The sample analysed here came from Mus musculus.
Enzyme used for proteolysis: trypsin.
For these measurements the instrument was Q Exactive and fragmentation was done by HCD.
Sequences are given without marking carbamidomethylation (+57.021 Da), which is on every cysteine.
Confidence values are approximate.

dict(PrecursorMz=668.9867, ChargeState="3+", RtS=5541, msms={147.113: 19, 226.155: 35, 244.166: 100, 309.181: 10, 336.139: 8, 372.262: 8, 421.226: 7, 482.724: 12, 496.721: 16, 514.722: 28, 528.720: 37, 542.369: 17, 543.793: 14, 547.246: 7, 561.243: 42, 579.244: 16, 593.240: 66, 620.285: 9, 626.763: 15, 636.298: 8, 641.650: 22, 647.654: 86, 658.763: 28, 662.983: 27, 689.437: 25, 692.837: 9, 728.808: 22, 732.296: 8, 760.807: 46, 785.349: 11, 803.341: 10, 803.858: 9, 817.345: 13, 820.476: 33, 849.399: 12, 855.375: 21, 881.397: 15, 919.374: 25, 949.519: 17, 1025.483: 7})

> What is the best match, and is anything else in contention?
[-17.0265]-QM[+15.9949]NQRFDHEMFGLKPK
Match confidence: 0.99

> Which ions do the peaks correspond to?
147.113 -> y1; 244.166 -> y2; 372.262 -> y3; 542.369 -> y5; 689.437 -> y6; 820.476 -> y7; 949.519 -> y8; 543.793 -> y9²⁺; 919.374 -> b7; 528.720 -> b8²⁺; 593.240 -> b9²⁺; 658.763 -> b10²⁺; 732.296 -> b11²⁺; 760.807 -> b12²⁺; 817.345 -> b13²⁺; 881.397 -> b14²⁺; 226.155 -> y2-H2O; 855.375 -> b7-CH4SO; 647.654 -> precursor-CH4SO³⁺; 662.983 -> precursor-H2O³⁺; 336.139 -> int MFG

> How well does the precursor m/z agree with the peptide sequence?
By calculation the m/z is 668.9855, which means an error of +1.8 ppm.